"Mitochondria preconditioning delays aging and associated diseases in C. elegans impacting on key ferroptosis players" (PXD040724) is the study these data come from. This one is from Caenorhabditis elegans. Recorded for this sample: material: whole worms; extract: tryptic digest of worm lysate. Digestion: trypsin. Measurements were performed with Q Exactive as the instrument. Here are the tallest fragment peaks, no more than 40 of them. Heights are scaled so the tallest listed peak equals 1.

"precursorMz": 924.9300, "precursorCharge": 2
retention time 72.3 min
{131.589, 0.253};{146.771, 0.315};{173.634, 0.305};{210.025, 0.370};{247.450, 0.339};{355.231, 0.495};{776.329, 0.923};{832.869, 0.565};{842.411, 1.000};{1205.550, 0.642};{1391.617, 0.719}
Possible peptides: {"IAIC[Carbamidomethyl]GEESFGTGSDHIR": "90%"}
Modifications: carbamidomethylation on C4; Chemical formula: C77H121N23O28S; Calculated mass: 1847.8472 Da; Cleavages seen: 5 of 16; Organism: Caenorhabditis elegans; Order taken from the database: I1-A2, G5-E6, E7-F9, G10-R17
Ions assigned:
{131.589, 0.253} (n/a);{146.771, 0.315} (n/a);{173.634, 0.305} (n/a);{210.025, 0.370} (n/a);{247.450, 0.339} (n/a);{355.231, 0.495} (n/a);{776.329, 0.923} (y14^2);{832.869, 0.565} (y15^2);{842.411, 1.000} (y8);{1205.550, 0.642} (y11);{1391.617, 0.719} (y13)